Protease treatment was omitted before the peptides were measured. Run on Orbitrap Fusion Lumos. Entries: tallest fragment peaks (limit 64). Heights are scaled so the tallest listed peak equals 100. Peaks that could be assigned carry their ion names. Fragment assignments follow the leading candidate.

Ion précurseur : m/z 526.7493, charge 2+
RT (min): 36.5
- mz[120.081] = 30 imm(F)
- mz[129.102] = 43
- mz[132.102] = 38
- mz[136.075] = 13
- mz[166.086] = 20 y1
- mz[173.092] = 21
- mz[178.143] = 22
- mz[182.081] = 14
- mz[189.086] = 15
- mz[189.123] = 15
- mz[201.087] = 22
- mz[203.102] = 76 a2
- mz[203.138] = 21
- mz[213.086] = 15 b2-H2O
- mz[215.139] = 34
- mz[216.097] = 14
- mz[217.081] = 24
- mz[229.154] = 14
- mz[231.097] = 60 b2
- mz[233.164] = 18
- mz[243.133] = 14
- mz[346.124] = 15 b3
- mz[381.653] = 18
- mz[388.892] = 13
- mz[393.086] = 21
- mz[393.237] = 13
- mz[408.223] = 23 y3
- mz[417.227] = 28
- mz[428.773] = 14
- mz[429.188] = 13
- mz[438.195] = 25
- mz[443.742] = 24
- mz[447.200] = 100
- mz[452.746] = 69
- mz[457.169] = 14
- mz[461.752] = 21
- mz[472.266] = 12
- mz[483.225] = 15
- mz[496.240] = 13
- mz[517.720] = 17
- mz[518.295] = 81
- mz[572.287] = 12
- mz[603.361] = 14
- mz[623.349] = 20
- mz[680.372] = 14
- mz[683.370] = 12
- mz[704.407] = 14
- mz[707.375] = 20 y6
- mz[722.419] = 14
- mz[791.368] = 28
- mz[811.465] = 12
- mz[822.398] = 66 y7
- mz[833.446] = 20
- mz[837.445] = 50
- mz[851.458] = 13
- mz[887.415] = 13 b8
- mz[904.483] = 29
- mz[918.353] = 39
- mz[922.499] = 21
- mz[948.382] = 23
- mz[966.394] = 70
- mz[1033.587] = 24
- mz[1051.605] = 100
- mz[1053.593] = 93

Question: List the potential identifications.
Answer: TEDGLEKNF, 98%

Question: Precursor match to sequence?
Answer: A theoretical m/z of 526.7484 puts the error at +1.7 ppm.

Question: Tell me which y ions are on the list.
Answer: y1, y3, y6 and y7.

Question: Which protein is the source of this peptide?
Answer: Dehydrogenase/reductase SDR family member 12 (DHRS12, A0PJE2), residues 136 to 144.